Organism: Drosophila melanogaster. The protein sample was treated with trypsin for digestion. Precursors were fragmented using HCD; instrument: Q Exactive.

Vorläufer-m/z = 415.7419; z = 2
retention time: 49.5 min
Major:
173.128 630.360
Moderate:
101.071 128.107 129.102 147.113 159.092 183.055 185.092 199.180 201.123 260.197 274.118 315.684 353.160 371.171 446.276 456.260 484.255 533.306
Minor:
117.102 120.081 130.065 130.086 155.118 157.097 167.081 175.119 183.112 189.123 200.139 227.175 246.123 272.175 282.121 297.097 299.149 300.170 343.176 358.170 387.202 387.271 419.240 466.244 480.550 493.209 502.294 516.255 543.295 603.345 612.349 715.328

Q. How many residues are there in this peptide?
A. Length: 7 residues.

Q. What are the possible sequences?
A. TVPSWLK, probability 99%

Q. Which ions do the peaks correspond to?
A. {"129.102": "y1-H2O", "130.086": "y1-NH3", "147.113": "y1", "157.097": "internal PS-CO", "159.092": "W immonium", "167.081": "internal PS-H2O", "173.128": "a2", "183.112": "b2-H2O", "185.092": "internal PS", "201.123": "b2", "246.123": "internal SW-CO", "260.197": "y2", "272.175": "internal WL-CO", "274.118": "internal SW", "300.170": "internal WL", "315.684": "y5++", "353.160": "internal PSW-H2O", "371.171": "internal PSW", "387.202": "internal SWL", "446.276": "y3", "484.255": "internal PSWL", "533.306": "y4", "612.349": "y5-H2O", "630.360": "y5"}

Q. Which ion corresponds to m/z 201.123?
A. m/z 201.123 is identified as b2, representing the first 2 residues (TV), charge 1+.

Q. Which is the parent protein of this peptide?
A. Small ribosomal subunit protein uS15 (RpS13, Q03334), residues 21 to 27.